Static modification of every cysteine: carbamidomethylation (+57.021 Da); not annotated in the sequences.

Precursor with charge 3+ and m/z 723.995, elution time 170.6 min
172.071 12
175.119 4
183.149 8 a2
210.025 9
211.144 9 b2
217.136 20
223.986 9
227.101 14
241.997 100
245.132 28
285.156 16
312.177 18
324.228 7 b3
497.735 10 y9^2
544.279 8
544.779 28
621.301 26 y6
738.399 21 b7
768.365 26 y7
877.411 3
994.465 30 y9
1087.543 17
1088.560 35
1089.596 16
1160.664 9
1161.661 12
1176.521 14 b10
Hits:
* IPIIADDYCDPEFGTGCVK [90%]
Modifications: only the fixed ones
Backbone bonds with an ion: 6 of 18
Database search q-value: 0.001
From protein: Valine--tRNA ligase (valS, Q88P76)
Residues: 256-274
Protein's organism: Pseudomonas putida

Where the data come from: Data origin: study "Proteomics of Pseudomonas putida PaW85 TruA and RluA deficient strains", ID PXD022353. Species sampled: Pseudomonas putida KT2440. Conditions of this sample: strain: PaW85 (KT2440 isogenic); material: whole cells; genotype: truA deletion; medium: M9 glucose + casamino acids; time: mid-log phase. Protein cleavage by trypsin. Note that the instrument was LTQ Orbitrap XL.